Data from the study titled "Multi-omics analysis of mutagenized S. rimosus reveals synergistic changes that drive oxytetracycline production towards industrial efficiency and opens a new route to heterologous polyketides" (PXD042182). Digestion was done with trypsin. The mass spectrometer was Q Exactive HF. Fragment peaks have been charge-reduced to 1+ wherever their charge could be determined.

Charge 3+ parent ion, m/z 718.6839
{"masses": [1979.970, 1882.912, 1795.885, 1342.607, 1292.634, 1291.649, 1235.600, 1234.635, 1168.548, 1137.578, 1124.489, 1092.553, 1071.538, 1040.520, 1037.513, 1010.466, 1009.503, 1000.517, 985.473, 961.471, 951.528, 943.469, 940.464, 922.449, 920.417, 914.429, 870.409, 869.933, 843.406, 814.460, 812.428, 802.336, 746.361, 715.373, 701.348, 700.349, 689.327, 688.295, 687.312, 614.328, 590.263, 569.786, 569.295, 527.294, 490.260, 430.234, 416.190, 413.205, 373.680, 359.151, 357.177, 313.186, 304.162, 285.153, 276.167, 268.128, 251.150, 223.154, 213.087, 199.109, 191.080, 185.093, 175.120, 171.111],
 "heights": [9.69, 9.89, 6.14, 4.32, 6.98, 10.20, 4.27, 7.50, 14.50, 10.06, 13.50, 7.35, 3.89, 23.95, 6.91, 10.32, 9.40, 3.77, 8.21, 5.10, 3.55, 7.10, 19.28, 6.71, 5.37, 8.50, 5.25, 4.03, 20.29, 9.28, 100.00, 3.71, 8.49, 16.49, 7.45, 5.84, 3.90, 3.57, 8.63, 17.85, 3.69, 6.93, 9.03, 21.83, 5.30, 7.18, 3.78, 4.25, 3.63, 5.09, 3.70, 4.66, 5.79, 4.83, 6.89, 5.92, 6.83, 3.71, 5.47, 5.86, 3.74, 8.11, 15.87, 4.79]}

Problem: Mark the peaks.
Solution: 812.428 y8 | 1040.520 y10 | 527.294 y5 | 614.328 y6 | 715.373 y7 | 175.120 y1 | 1291.649 y13 | 1137.578 y11 | 1882.912 y20 | 1979.970 y21 | 569.295 y11 2+ | 185.093 internal SP | 1234.635 y12 | 430.234 y4 | 943.469 y9 | 1795.885 y19 | 199.109 internal PT | 920.417 b11 | 359.151 b4 | 171.111 internal PT-CO | 1342.607 b15 | 869.933 y18 2+

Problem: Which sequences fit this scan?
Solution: SSPSGPGGHVGPPPMPTSPPASR
Reliability: 99%
Competing matches: n/a

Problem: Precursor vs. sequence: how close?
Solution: We calculate m/z 718.6847, so the error is -1.2 ppm.

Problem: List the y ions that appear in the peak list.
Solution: y1, y4, y5, y6, y7, y8, y9, y10, y11, y12, y13, y18, y19, y20 and y21.

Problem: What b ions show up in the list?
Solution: b4, b11 and b15.